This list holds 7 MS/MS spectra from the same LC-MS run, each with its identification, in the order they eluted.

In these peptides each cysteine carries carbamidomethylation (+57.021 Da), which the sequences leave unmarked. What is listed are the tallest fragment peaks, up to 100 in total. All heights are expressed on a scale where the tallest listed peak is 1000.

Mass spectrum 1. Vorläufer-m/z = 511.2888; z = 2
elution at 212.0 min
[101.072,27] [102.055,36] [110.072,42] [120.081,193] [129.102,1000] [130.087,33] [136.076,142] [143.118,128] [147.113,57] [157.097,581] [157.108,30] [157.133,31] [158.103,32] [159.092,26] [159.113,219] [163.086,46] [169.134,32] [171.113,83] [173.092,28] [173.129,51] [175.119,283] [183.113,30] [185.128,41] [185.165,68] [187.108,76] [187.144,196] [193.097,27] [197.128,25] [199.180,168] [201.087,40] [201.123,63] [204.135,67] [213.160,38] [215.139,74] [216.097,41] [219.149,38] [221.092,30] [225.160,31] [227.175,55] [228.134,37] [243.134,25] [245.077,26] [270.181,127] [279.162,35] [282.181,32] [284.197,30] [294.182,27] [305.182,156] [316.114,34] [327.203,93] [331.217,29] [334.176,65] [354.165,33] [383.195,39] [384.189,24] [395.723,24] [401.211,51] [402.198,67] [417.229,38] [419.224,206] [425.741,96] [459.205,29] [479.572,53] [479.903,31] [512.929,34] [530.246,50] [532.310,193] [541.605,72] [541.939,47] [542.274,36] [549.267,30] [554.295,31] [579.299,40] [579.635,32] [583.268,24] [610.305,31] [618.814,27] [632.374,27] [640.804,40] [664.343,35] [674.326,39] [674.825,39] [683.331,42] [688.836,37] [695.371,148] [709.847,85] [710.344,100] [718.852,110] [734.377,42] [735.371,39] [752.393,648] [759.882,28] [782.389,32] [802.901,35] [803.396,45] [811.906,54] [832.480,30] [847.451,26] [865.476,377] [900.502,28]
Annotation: 147.113 y1 +K | 204.135 y2 +G | 305.182 y3 +T | 419.224 y4 +N | 532.310 y5 +I | 695.371 y6 +Y | 752.393 y7 +G | 865.476 y8 +L | 157.097 b1 +(carb)-I | 270.181 b2 +L | 327.203 b3 +G | 130.087 y1-NH3 | 187.108 y2-NH3 | 401.211 y4-H2O | 402.198 y4-NH3 | 734.377 y7-H2O | 735.371 y7-NH3 | 129.102 a1 | 143.118 internal LG-CO | 171.113 internal LG | 193.097 internal GY-CO | 216.097 internal NT | 221.092 internal GY | 228.134 internal IN | 334.176 internal LGY | 136.076 immonium Y
Assignment: (carb)-ILGYINTGK
How sure: very strong
PTMs: carbamylation on the N-terminus | Calculated monoisotopic mass: 1020.5604 Da | Intensity explained: 54%

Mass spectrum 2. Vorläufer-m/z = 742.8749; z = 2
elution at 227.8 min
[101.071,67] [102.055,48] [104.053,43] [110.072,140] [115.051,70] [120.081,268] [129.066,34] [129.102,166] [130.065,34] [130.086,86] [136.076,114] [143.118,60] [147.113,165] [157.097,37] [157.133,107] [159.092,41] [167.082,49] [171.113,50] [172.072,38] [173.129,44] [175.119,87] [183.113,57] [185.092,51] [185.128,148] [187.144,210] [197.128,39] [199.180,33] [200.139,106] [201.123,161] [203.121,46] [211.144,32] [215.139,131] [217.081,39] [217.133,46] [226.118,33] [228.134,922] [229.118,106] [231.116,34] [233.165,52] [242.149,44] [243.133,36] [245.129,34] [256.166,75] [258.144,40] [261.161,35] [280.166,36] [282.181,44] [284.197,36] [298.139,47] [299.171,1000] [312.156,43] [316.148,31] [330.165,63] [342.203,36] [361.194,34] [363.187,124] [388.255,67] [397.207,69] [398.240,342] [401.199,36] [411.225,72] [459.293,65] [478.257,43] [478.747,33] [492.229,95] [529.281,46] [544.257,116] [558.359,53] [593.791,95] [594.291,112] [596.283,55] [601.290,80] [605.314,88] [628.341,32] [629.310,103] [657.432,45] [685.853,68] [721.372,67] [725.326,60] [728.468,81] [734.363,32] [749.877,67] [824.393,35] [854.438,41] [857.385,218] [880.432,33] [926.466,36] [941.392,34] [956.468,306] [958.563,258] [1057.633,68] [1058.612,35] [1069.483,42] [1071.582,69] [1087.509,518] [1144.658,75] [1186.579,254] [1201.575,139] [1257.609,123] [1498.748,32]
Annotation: 147.113 y1 +K | 363.187 y3 +SE | 492.229 y4 +E | 605.314 y5 +L | 956.468 y8 +VDH | 1087.509 y9 +M | 544.257 y9++ | 1186.579 y10 +V | 593.791 y10++ | 1257.609 y11 +A | 629.310 y11++ | 685.853 y12++ +L | 115.051 b1 +(carb)-A | 228.134 b2 +L | 299.171 b3 +A | 398.240 b4 +V | 529.281 b5 +M | 880.432 b8 +VDH | 129.102 y1-H2O | 130.086 y1-NH3 | 258.144 y2-H2O | 200.139 a2 | 734.363 p-NH3++ | 143.118 internal AV-CO | 157.133 internal LA-CO | 171.113 internal AV | 185.128 internal LA | 203.121 internal VM-CO | 215.139 internal LE-CO | 217.081 internal ES | 231.116 internal VM | 243.133 internal LE | 284.197 internal LAV | 312.156 internal LES-H2O | 330.165 internal LES | 102.055 immonium E | 104.053 immonium M | 110.072 immonium H | 594.291 y10++ isotope
Assignment: (carb)-ALAVMVDHLESEK
How sure: very strong
PTMs: carbamylation on the N-terminus | Calculated monoisotopic mass: 1483.7341 Da | Intensity explained: 60%

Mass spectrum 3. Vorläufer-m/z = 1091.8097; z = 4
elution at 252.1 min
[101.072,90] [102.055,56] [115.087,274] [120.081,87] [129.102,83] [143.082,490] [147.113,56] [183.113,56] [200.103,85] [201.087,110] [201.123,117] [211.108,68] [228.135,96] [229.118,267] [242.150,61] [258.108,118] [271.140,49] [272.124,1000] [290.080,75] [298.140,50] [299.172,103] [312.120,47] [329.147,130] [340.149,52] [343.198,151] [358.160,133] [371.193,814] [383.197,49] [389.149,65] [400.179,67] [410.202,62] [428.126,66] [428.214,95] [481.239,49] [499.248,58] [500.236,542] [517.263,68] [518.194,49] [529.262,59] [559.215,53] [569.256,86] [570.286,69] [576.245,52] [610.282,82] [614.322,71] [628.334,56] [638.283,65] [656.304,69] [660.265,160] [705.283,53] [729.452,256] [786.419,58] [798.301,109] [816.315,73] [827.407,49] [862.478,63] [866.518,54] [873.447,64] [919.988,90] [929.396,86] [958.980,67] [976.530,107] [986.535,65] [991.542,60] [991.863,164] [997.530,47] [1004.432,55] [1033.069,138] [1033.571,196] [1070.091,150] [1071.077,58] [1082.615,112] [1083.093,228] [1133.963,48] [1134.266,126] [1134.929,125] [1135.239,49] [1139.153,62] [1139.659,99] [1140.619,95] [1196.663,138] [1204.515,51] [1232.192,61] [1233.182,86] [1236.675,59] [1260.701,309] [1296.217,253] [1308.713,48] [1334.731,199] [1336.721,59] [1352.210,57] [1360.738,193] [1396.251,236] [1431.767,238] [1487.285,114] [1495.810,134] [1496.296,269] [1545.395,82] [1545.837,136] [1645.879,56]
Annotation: 147.113 y1 +K | 729.452 y7 | 866.518 y8 +H | 1334.731 y12 | 862.478 y15++ +NFK | 919.988 y16++ +D | 976.530 y17++ +L | 1033.069 y18++ +L | 1082.615 y19++ +V | 1139.153 y20++ +L | 1196.663 y21++ +D | 1232.192 y22++ +A | 1260.701 y23++ +G | 1296.217 y24++ +A | 1360.738 y25++ +E | 1396.251 y26++ +A | 1431.767 y27++ +A | 1495.810 y28++ +Q | 997.530 y28+++ | 143.082 b1 +(carb)-V | 272.124 b2 +E | 371.193 b3 +V | 500.236 b4 +E | 660.265 b5 +C | 1204.515 b10 | 129.102 y1-H2O | 1352.210 y25-NH3++ | 1487.285 y28-NH3++ | 816.315 b7-H2O | 929.396 b8-H2O | 115.087 a1 | 343.198 a3 | 183.113 internal SL-H2O | 200.103 internal QA | 201.087 internal EA | 201.123 internal SL | 211.108 internal EV-H2O | 228.135 internal VQ | 229.118 internal EV | 242.150 internal LQ | 258.108 internal QE | 271.140 internal QAA | 290.080 internal EC | 299.172 internal AVQ | 329.147 internal QEA | 340.149 internal EVE-H2O | 358.160 internal EVE | 389.149 internal VEC | 428.214 internal QEAV | 518.194 internal EVEC | 101.072 immonium Q | 102.055 immonium E | 120.081 immonium F | 1033.571 y18++ isotope | 1139.659 y20++ isotope
Assignment: (carb)-VEVECSSLQEAVQAAEAGADLVLLDNFKPEELHPTATVLK
How sure: very strong
PTMs: carbamylation on the N-terminus | Calculated monoisotopic mass: 4363.1893 Da | Intensity explained: 71%

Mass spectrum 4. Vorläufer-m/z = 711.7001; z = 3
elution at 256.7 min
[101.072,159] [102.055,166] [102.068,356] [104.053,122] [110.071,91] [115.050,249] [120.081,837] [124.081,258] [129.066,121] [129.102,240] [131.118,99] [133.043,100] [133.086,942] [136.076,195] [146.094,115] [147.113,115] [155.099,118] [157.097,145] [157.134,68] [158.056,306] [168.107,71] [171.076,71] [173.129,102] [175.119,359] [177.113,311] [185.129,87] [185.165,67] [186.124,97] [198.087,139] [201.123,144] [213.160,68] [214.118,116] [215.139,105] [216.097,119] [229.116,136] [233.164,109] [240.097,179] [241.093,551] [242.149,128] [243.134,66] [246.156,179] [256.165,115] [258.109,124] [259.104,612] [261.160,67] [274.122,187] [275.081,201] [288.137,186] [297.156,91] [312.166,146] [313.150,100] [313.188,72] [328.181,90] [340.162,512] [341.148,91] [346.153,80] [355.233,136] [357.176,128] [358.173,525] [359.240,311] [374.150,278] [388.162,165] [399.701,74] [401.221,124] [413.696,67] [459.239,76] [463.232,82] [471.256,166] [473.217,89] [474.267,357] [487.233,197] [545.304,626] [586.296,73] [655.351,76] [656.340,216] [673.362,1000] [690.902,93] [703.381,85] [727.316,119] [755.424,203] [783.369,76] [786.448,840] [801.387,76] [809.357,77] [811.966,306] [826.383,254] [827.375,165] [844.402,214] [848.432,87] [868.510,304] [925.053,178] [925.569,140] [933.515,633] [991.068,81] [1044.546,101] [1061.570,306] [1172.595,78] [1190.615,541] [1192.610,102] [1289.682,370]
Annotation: 175.119 y1 +R | 246.156 y2 +A | 359.240 y3 +L | 474.267 y4 +D | 545.304 y5 +A | 673.362 y6 +Q | 786.448 y7 +L | 933.515 y8 +F | 1061.570 y9 +Q | 1190.615 y10 +E | 1289.682 y11 +V | 158.056 b1 +(carb)-N | 259.104 b2 +T | 358.173 b3 +V | 471.256 b4 +L | 844.402 b7 +CNV | 655.351 y6-H2O | 656.340 y6-NH3 | 328.181 y6-H2O++ | 1044.546 y9-NH3 | 1172.595 y10-H2O | 241.093 b2-H2O | 340.162 b3-H2O | 341.148 b3-NH3 | 727.316 b6-H2O | 826.383 b7-H2O | 827.375 b7-NH3 | 157.134 internal LA-CO | 173.129 internal TV-CO | 185.129 internal LA | 185.165 internal VL-CO | 186.124 internal NV-CO | 201.123 internal TV | 213.160 internal VL | 214.118 internal NV | 229.116 internal VE | 233.164 internal FL-CO | 240.097 internal EQ-H2O | 242.149 internal LQ | 258.109 internal EQ | 261.160 internal FL | 274.122 internal LC | 275.081 internal CN | 313.188 internal NVV | 357.176 internal VEQ | 374.150 internal CNV | 388.162 internal LCN | 473.217 internal CNVV | 487.233 internal VLCN | 101.072 immonium Q | 102.055 immonium E | 120.081 immonium F | 133.043 immonium C(cam)
Assignment: (carb)-NTVLCNVVEQFLQADLAR
How sure: very strong
PTMs: carbamylation on the N-terminus | Calculated monoisotopic mass: 2132.0684 Da | Intensity explained: 65%

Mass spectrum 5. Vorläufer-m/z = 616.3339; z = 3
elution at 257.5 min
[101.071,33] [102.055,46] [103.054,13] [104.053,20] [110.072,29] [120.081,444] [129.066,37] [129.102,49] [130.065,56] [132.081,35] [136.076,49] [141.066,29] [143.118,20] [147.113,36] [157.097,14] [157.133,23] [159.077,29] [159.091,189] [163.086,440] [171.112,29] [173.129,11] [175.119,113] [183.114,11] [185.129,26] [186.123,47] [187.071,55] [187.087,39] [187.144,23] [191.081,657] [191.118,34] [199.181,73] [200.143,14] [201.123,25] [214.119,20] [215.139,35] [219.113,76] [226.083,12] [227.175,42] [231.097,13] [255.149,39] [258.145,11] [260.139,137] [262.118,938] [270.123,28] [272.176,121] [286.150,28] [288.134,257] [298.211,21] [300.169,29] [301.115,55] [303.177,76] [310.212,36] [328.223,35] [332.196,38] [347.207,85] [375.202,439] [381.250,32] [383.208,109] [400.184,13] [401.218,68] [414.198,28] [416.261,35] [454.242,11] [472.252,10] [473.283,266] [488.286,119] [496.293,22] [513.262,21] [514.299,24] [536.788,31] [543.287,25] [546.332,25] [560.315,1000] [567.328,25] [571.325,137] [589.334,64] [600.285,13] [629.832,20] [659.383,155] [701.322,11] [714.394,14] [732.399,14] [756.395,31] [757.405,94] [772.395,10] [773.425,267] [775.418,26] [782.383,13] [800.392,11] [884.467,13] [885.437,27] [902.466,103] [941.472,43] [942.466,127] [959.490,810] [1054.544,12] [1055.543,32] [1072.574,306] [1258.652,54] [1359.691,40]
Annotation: 175.119 y1 +R | 303.177 y2 +Q | 416.261 y3 +L | 473.283 y4 +G | 560.315 y5 +S | 659.383 y6 +V | 773.425 y7 +N | 902.466 y8 +E | 959.490 y9 +G | 1072.574 y10 +I | 536.788 y10++ | 1258.652 y11 +W | 629.832 y11++ | 1359.691 y12 +T | 191.081 b1 +(carb)-F | 262.118 b2 +A | 375.202 b3 +L | 488.286 b4 +I | 589.334 b5 +T | 775.418 b6 +W | 286.150 y2-NH3 | 543.287 y5-NH3 | 756.395 y7-NH3 | 885.437 y8-NH3 | 941.472 y9-H2O | 942.466 y9-NH3 | 1055.543 y10-NH3 | 571.325 b5-H2O | 757.405 b6-H2O | 163.086 a1 | 347.207 a3 | 143.118 internal IG-CO | 157.133 internal AL-CO | 159.077 internal GE-CO | 171.112 internal IG | 185.129 internal AL | 186.123 internal NV-CO | 187.071 internal GE | 187.144 internal IT-CO | 199.181 internal LI-CO | 214.119 internal NV | 215.139 internal IT | 227.175 internal LI | 258.145 internal SGL | 260.139 internal TW-CO | 270.123 internal TW-H2O | 272.176 internal WI-CO | 288.134 internal TW | 298.211 internal ALI | 300.169 internal WI | 301.115 internal GEN | 310.212 internal LIT-H2O | 328.223 internal LIT | 383.208 internal ITW-H2O | 400.184 internal GENV | 401.218 internal ITW | 414.198 internal IGEN | 514.299 internal LITW | 101.071 immonium Q | 102.055 immonium E | 120.081 immonium F | 159.091 immonium W
Assignment: (carb)-FALITWIGENVSGLQR
How sure: very strong
PTMs: carbamylation on the N-terminus | Calculated monoisotopic mass: 1845.9737 Da | Intensity explained: 90%

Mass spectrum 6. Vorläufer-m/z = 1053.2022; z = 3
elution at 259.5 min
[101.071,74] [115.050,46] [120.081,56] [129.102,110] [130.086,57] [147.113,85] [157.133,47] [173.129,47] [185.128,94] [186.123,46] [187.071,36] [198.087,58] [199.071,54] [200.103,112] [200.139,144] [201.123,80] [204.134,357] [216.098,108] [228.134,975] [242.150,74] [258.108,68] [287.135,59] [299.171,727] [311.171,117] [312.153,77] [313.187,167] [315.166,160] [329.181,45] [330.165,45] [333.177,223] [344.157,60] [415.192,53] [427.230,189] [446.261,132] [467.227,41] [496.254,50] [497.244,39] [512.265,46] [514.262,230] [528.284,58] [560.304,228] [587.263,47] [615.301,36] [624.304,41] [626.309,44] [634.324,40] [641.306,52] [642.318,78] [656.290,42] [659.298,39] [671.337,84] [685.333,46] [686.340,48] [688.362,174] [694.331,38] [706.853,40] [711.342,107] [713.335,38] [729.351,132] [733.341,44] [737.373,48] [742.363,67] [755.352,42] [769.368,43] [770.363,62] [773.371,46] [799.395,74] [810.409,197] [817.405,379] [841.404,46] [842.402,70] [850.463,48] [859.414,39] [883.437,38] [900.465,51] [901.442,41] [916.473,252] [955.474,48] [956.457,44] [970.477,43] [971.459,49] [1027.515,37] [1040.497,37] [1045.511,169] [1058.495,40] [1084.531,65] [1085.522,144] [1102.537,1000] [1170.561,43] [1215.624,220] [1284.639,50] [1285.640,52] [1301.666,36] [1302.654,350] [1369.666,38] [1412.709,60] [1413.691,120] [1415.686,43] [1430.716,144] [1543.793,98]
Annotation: 147.113 y1 +K | 204.134 y2 +G | 333.177 y3 +E | 446.261 y4 +L | 560.304 y5 +N | 688.362 y6 +Q | 817.405 y7 +E | 916.473 y8 +V | 1045.511 y9 +E | 1102.537 y10 +G | 1215.624 y11 +I | 1302.654 y12 +S | 1430.716 y13 +Q | 1543.793 y14 +L | 115.050 b1 +(carb)-A | 228.134 b2 +I | 299.171 b3 +A | 427.230 b4 +Q | 514.262 b5 +S | 642.318 b6 +Q | 729.351 b7 +S | 1085.522 b10 +VQE | 1285.640 b12 +SL | 129.102 y1-H2O | 130.086 y1-NH3 | 186.123 y2-H2O | 315.166 y3-H2O | 671.337 y6-NH3 | 799.395 y7-H2O | 1027.515 y9-H2O | 1084.531 y10-H2O | 1284.639 y12-H2O | 1412.709 y13-H2O | 1413.691 y13-NH3 | 706.853 y13-H2O++ | 496.254 b5-H2O | 624.304 b6-H2O | 711.342 b7-H2O | 810.409 b8-H2O | 200.139 a2 | 157.133 internal IA-CO | 173.129 internal SL-CO | 185.128 internal IA | 187.071 internal GE | 198.087 internal QS-H2O | 200.103 internal AQ | 201.123 internal SL | 216.098 internal QS | 242.150 internal LQ | 258.108 internal QE | 287.135 internal AQS | 311.171 internal LQS-H2O | 312.153 internal ESL-H2O | 313.187 internal IAQ | 329.181 internal LQS | 330.165 internal ESL | 344.157 internal QSQ | 415.192 internal AQSQ | 101.071 immonium Q
Assignment: (carb)-AIAQSQSVQESLESLLQSIGEVEQNLEGK
How sure: very strong
PTMs: carbamylation on the N-terminus | Calculated monoisotopic mass: 3156.5786 Da | Intensity explained: 83%

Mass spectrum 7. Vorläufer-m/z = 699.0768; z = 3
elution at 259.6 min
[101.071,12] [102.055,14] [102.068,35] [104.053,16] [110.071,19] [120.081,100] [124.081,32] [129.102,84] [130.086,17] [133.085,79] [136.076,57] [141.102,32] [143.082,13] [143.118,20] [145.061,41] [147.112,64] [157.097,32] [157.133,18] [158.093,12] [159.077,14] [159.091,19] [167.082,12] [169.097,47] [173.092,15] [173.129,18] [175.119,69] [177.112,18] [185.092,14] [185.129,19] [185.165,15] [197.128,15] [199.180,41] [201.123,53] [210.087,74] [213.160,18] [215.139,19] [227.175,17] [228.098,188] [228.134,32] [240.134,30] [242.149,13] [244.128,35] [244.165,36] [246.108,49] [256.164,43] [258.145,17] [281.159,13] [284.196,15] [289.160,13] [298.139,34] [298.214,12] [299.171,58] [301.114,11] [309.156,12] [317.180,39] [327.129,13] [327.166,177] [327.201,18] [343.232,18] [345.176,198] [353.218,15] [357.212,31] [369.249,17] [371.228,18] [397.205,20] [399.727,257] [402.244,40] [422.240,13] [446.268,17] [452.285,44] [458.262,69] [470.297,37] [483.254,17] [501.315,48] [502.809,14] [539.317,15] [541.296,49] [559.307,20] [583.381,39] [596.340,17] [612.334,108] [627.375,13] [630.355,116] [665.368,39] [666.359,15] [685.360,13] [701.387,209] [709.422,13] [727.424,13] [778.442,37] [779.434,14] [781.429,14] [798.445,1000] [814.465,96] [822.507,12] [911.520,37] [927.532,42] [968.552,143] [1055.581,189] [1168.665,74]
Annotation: 175.119 y1 +R | 289.160 y2 +N | 402.244 y3 +I | 501.315 y4 +V | 798.445 y7 +PAE | 399.727 y7++ | 911.520 y8 +I | 968.552 y9 +G | 1055.581 y10 +S | 1168.665 y11 +L | 145.061 b1 +(carb)-T | 246.108 b2 +T | 345.176 b3 +V | 458.262 b4 +L | 559.307 b5 +T | 630.355 b6 +A | 701.387 b7 +A | 814.465 b8 +L | 158.093 y1-NH3 | 781.429 y7-NH3 | 228.098 b2-H2O | 327.166 b3-H2O | 541.296 b5-H2O | 612.334 b6-H2O | 317.180 a3 | 141.102 internal PA-CO | 143.082 internal AA | 157.133 internal AL-CO | 169.097 internal PA | 173.092 internal TA | 173.129 internal TV-CO | 185.129 internal AL | 185.165 internal VL-CO | 197.128 internal LT-H2O | 199.180 internal LL-CO | 201.123 internal TV | 213.160 internal VL | 215.139 internal LT | 227.175 internal LL | 228.134 internal IN | 240.134 internal LSG-H2O | 244.128 internal TAA | 256.164 internal AAL | 258.145 internal LSG | 298.139 internal PAE | 298.214 internal ALL | 327.201 internal VIN | 357.212 internal LTAA | 369.249 internal AALL | 371.228 internal LLSG | 397.205 internal PAEV | 102.055 immonium E
Assignment: (carb)-TTVLTAALLLSGIPAEVINR
How sure: very strong
PTMs: carbamylation on the N-terminus | Calculated monoisotopic mass: 2094.2049 Da | Intensity explained: 74%

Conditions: The sample was taken from Homo sapiens. Experimental condition: material: cell line; strain: KURAMOCHI. The proteins were cleaved with trypsin. The fragmentation method was HCD.